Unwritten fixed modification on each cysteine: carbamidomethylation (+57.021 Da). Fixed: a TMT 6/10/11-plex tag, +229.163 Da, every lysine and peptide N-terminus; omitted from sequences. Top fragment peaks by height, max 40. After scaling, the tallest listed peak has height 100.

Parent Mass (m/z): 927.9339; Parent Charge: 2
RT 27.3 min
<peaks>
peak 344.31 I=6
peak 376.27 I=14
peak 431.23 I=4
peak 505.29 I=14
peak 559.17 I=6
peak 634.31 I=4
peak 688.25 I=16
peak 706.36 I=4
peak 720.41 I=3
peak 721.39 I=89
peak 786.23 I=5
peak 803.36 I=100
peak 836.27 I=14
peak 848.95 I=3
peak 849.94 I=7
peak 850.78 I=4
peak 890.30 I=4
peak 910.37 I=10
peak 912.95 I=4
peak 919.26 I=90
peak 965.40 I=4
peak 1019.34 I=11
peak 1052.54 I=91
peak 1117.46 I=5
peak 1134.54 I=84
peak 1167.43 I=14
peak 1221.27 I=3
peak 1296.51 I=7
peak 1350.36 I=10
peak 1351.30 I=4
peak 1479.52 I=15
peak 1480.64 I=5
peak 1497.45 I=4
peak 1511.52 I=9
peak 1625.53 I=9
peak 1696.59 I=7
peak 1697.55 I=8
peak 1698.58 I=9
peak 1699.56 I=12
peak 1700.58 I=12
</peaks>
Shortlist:
1. NSQEDSEDSEEK 99%
Modified residues: only the fixed ones | Calculated monoisotopic mass: 1853.8532 Da | Explained intensity: 87% | Cleavages seen: 11 of 11 | Source protein: Nuclear ubiquitous casein and cyclin-dependent kinase substrate 1 (Nucks1, Q80XU3) | Observed mass: 1853.853 Da
Fragment assignments: 344.31 b1, 376.27 y1, 431.23 b2, 505.29 y2, 559.17 b3, 634.31 y3, 688.25 b4, 721.39 y4, 786.23 b5-NH3, 803.36 b5, 836.27 y5, 890.30 b6, 919.26 precursor-H2O²⁺, 965.40 y6, 1019.34 b7, 1052.54 y7, 1117.46 b8-NH3, 1134.54 b8, 1167.43 y8, 1221.27 b9, 1296.51 y9, 1350.36 b10, 1351.30 b10 isotope, 1479.52 b11, 1480.64 b11 isotope, 1511.52 y11

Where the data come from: The analysed material came from Mus musculus. Proteins were digested with trypsin. How were the ions fragmented? By CID. Fragment tolerance: 0.5 m/z.